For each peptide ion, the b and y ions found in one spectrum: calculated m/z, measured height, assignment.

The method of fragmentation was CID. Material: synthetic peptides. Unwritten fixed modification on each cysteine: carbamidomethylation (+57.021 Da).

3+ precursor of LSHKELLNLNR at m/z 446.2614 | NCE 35
169.5948=1 = b3^2+
175.1190=25 = y1
201.1234=128 = b2
258.6481=30 = y4^2+
289.1619=218 = y2
298.1635=23 = b5^2+
315.1901=36 = y5^2+
338.1823=72 = b3
354.7056=163 = b6^2+
371.7321=10 = y6^2+
402.2459=684 = y3
411.2476=697 = b7^2+
436.2534=24 = y7^2+
466.2773=13 = b4
468.2691=74 = b8^2+
500.3009=262 = y8^2+
516.2889=1000 = y4
524.8111=83 = b9^2+
568.8304=761 = y9^2+
581.8326=17 = b10^2+
595.3198=79 = b5
612.3464=701 = y10^2+
629.3729=137 = y5
708.4039=115 = b6
742.4570=27 = y6
821.4880=63 = b7
871.4996=59 = y7
935.5309=5 = b8
999.5945=11 = y8
1048.6150=1 = b9

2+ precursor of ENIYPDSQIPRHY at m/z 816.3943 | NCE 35
244.0928=32 = b2
319.1401=18 = y2
357.1768=114 = b3
407.2219=8 = y6^2+
450.7379=9 = y7^2+
475.2412=49 = y3
508.2514=5 = y8^2+
520.2402=58 = b4
556.7778=143 = y9^2+
572.2939=612 = y4
617.2930=4 = b5
638.3094=255 = y10^2+
657.3279=2 = b11^2+
685.3780=95 = y5
694.8515=83 = y11^2+
725.8573=74 = b12^2+
732.3199=26 = b6
751.8730=50 = y12^2+
819.3519=1 = b7
900.4686=227 = y7
947.4105=20 = b8
1015.4955=43 = y8
1060.4945=141 = b9
1112.5483=1000 = y9
1157.5474=7 = b10
1275.6117=139 = y10
1313.6484=30 = b11
1388.6957=9 = y11
1450.7074=1 = b12

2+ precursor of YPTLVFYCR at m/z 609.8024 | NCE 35
175.1190=5 = y1
261.1234=92 = b2
323.1443=1 = y4^2+
335.1496=49 = y2
362.1711=82 = b3
372.6785=15 = y5^2+
429.2206=40 = y6^2+
475.2551=98 = b4
479.7444=24 = y7^2+
498.2129=276 = y3
528.2708=654 = y8^2+
574.3235=206 = b5
645.2814=1000 = y4
721.3920=83 = b6
744.3497=887 = y5
857.4338=299 = y6
884.4553=20 = b7
958.4815=476 = y7
1044.4860=17 = b8
1055.5343=53 = y8

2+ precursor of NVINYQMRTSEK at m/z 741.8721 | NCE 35
214.1186=46 = b2
276.1554=23 = y2
327.2027=117 = b3
363.1874=39 = y3
376.1920=2 = y6^2+
440.2213=14 = y7^2+
441.2456=46 = b4
464.2351=87 = y4
510.2582=9 = b8^2+
521.7529=33 = y8^2+
578.7744=228 = y9^2+
604.2980=101 = b10^2+
604.3090=101 = b5
620.3362=170 = y5
635.3165=1000 = y10^2+
668.8193=23 = b11^2+
684.8506=161 = y11^2+
751.3767=185 = y6
863.4080=44 = b7
879.4353=241 = y7
1019.5091=107 = b8
1042.4987=288 = y8
1120.5568=78 = b9
1156.5415=579 = y9
1207.5889=110 = b10
1269.6256=293 = y10
1336.6315=213 = b11
1368.6940=1 = y11

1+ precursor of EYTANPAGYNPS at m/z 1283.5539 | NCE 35
394.1609=2 = b3
465.1980=1 = b4
480.2089=1 = y4
537.2303=6 = y5
579.2409=20 = b5
608.2675=5 = y6
676.2937=13 = b6
705.3203=587 = y7
747.3308=68 = b7
804.3522=74 = b8
819.3632=116 = y8
890.4003=23 = y9
967.4156=645 = b9
991.4479=46 = y10
1081.4585=1000 = b10
1154.5112=3 = y11
1178.5112=59 = b11

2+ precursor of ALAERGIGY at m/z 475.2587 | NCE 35
182.0812=152 = y1
185.1284=222 = b2
239.1026=443 = y2
256.1656=51 = b3
347.6796=1 = y6^2+
352.1867=18 = y3
356.2110=3 = b7^2+
383.1981=302 = y7^2+
384.7218=58 = b8^2+
385.2082=58 = b4
409.2082=42 = y4
439.7402=85 = y8^2+
541.3093=76 = b5
565.3093=75 = y5
598.3307=32 = b6
694.3519=189 = y6
711.4148=759 = b7
765.3890=1000 = y7
768.4363=228 = b8
878.4730=4 = y8

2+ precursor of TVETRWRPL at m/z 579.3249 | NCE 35
201.1234=53 = b2
229.1547=113 = y2
286.1712=4 = y4^2+
294.1610=3 = b5^2+
330.1660=20 = b3
364.2217=14 = y5^2+
385.2558=72 = y3
387.2007=16 = b6^2+
414.7456=1000 = y6^2+
431.2137=96 = b4
465.2512=518 = b7^2+
479.2669=105 = y7^2+
528.8011=49 = y8^2+
587.3148=55 = b5
727.4362=73 = y5
773.3940=24 = b6
828.4839=29 = y6
929.4952=31 = b7
957.5265=15 = y7
1026.5480=10 = b8

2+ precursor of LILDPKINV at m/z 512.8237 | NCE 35
227.1754=394 = b2
232.1292=17 = y2
285.6841=6 = y5^2+
340.2595=101 = b3
343.1976=2 = y6^2+
345.2133=15 = y3
397.2627=13 = b7^2+
399.7396=51 = y7^2+
454.2842=115 = b8^2+
455.2864=207 = b4
456.2816=64 = y8^2+
473.3082=8 = y4
552.3392=14 = b5
570.3610=293 = y5
680.4341=12 = b6
685.3879=218 = y6
793.5182=47 = b7
798.4720=1000 = y7
907.5612=49 = b8
911.5560=8 = y8

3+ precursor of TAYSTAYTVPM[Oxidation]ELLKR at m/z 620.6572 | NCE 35
265.1947=1 = y4^2+
303.2139=1 = y2
336.1554=20 = b3
403.2336=1 = y6^2+
423.1874=8 = b4
451.7600=11 = y7^2+
501.2943=10 = y8^2+
524.2351=8 = b5
529.3820=1 = y4
551.8181=35 = y9^2+
595.2722=8 = b6
633.3497=62 = y10^2+
658.4246=1 = y5
668.8683=67 = y11^2+
719.3922=96 = y12^2+
758.3356=4 = b7
762.9081=248 = y13^2+
805.4600=1 = y6
844.4398=1000 = y14^2+
859.3832=1 = b8
879.9584=31 = y15^2+
902.5128=7 = y7
958.4517=1 = b9
1001.5812=1 = y8
1055.5044=1 = b10
1102.6289=1 = y9

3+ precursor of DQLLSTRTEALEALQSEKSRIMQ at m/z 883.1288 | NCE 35
244.0928=15 = b2
278.1169=44 = y2
317.6707=3 = y5^2+
357.1768=254 = b3
391.2010=35 = y3
407.7245=16 = b7^2+
446.2395=16 = y7^2+
458.2484=44 = b8^2+
470.2609=56 = b4
489.7555=130 = y8^2+
547.3021=172 = y4
553.7848=99 = y9^2+
557.2930=104 = b5
558.2882=116 = b10^2+
610.3268=77 = y10^2+
614.8303=166 = b11^2+
634.3341=521 = y5
645.8453=150 = y11^2+
658.3406=111 = b6
679.3515=215 = b12^2+
710.3666=139 = y12^2+
714.8701=260 = b13^2+
762.4291=589 = y6
771.4121=154 = b14^2+
802.4272=176 = y14^2+
814.4418=220 = b7
835.4414=122 = b15^2+
891.4717=199 = y7
915.4894=89 = b8
917.4724=113 = y16^2+
943.4787=138 = b17^2+
978.5037=1000 = y8
995.5229=192 = y17^2+
1007.5262=200 = b18^2+
1044.5320=263 = b9
1051.0422=161 = b19^2+
1089.5627=544 = y19^2+
1106.5623=513 = y9
1115.5691=240 = b10
1146.1049=202 = y20^2+
1185.6348=465 = b21^2+
1219.6464=209 = y10
1228.6532=268 = b11
1251.1550=389 = b22^2+
1266.6761=33 = y22^2+
1290.6835=81 = y11
1357.6958=238 = b12
1419.7261=52 = y12
1428.7329=206 = b13
1532.8101=10 = y13
1541.8170=169 = b14
1669.8755=34 = b15
1756.9076=30 = b16
1885.9502=49 = b17

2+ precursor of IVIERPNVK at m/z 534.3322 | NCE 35
213.1598=249 = b2
229.1421=2 = y4^2+
246.1812=22 = y2
306.1974=1 = b5^2+
307.1927=13 = y5^2+
326.2438=40 = b3
360.2242=5 = y3
371.7140=16 = y6^2+
411.7452=12 = b7^2+
428.2560=741 = y7^2+
455.2864=54 = b4
457.2769=134 = y4
461.2794=35 = b8^2+
477.7902=442 = y8^2+
611.3875=123 = b5
613.3780=260 = y5
708.4403=6 = b6
742.4206=295 = y6
822.4832=69 = b7
855.5047=1000 = y7
921.5516=203 = b8
954.5731=50 = y8